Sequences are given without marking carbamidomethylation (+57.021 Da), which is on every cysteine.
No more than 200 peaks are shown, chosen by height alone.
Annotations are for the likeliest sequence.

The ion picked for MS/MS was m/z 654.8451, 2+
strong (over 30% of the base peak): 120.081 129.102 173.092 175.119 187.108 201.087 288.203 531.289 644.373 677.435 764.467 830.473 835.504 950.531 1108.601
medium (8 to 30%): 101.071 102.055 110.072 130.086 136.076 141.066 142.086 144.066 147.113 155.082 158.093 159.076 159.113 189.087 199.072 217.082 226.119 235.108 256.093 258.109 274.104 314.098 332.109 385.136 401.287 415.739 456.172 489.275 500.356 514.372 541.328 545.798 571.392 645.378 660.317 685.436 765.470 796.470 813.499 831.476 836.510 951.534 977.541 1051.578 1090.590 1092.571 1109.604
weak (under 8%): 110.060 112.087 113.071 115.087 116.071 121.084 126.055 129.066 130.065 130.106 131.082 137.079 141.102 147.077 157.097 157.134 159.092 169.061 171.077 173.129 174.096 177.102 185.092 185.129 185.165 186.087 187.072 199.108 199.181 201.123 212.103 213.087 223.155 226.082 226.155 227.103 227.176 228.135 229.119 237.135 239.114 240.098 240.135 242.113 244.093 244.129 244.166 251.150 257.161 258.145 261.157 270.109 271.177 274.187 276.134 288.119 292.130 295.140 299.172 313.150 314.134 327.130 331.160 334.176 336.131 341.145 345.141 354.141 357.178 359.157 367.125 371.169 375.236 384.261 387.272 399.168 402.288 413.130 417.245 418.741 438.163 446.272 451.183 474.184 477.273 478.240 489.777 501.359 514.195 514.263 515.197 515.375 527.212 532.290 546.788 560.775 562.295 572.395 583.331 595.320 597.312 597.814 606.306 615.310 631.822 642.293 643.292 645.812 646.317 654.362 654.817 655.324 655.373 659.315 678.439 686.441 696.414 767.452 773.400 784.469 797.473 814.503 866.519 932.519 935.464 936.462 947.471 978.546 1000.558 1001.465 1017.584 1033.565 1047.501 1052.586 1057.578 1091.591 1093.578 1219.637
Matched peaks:
y1 +R 175.119
y2 +I 288.203
y3 +L 401.287
y4 +I 514.372
y5 +Y 677.435
y6 +S 764.467
y7 +A 835.504
y8 +D 950.531
y9 +T 1051.578
y10 +G 1108.601
b2 +AE 201.087
b3 +G 258.109
b4 +T 359.157
b5 +D 474.184
y1-17 158.093
y2-17 271.177
y3-17 384.261
y8-18 932.519
y9-18 1033.565
y10-18 1090.590
y10-18^2 545.798
y11-18 1219.637
b3-18 240.098
b4-18 341.145
b5-18 456.172
b6-18 527.212
a2 173.092
a4 331.160
int GT-28 131.082
int GT-18 141.066
int GT 159.076
int EG-18 169.061
int EG 187.072
int TD-28 189.087
int TD-18 199.072
int IL-28 199.181
int TD 217.082
int IL 227.176
int GTD-18 256.093
int EGT-18 270.109
int GTD 274.104
int EGT 288.119
int GTDA 345.141
int SYIL 477.273
imm. E 102.055
imm. R-17 112.087
imm. Y 136.076
imm. Y+i 137.079
a2+i 174.096
y3+i 402.288
y4+i 515.375
y5+i 678.439
y6+i 765.470
y7+i 836.510
y8+i 951.534
y9+i 1052.586
y10-18+i 1091.591
y10+i 1109.604
Call: AEGTDASYILIR
ID confidence: 99%
Modified residues: none
Calculated monoisotopic mass: 1307.6721 Da
Explained intensity: 49%
Cleavages seen: 10 of 11
Order taken from the database: A1-E2

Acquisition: Proteolytic enzyme: trypsin. Data acquired on Q Exactive HF-X.